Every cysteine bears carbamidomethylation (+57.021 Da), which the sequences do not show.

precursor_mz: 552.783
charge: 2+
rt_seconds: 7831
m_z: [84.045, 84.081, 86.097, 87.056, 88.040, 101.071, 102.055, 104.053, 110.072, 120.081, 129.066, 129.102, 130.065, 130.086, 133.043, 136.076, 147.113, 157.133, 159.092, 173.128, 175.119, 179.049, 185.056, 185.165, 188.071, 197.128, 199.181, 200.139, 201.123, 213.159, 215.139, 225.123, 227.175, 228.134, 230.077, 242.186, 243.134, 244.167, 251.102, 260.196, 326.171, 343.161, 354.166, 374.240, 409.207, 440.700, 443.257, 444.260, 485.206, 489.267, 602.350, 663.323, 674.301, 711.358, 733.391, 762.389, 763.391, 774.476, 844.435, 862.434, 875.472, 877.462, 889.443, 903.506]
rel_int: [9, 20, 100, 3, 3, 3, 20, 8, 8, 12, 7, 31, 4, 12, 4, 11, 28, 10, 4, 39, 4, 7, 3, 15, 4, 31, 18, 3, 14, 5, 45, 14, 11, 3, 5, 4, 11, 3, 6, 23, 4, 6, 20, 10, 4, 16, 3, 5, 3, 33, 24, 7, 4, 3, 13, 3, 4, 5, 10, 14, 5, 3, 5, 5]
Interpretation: EIEMLN[+0.9840]NLK (very likely, 90%); or EIEMLNN[+0.9840]LK (long shot, 5%)
Mods: deamidation on N6
Share of listed intensity explained: 60%
Bonds covered: 7 of 8
Organism: Homo sapiens
Precursor neutral mass: 1103.551 Da
Order not shown by the fragments: E1-I2
Identified fragments for the first candidate: 84.05 is immonium E-H2O; 84.08 is immonium K-NH3; 86.10 is immonium L/I; 87.06 is immonium N; 102.06 is a_1; 104.05 is immonium M; 129.10 is y_1-H2O; 130.09 is y_1-NH3; 147.11 is y_1; 200.14 is int. NL-CO; 215.14 is a_2; 225.12 is b_2-H2O; 228.13 is int. NL; 230.08 is int. N[+0.9840]N; 242.19 is y_2-H2O; 243.13 is b_2; 260.20 is y_2; 343.16 is int. LN[+0.9840]N; 354.17 is b_3-H2O; 374.24 is y_3; 485.21 is b_4-H2O; 489.27 is y_4; 602.35 is y_5; 733.39 is y_6; 862.43 is y_7

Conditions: Source organism: Homo sapiens. Experimental condition: material: peripheral blood mononuclear cell nuclear extract; treatment: none (nuclear proteome); extract: nuclear extract, FASP digest; method: label-free, SAX fractionation; fraction: SAX pH 8. Peptides were generated by digestion with trypsin. Frag. method: HCD.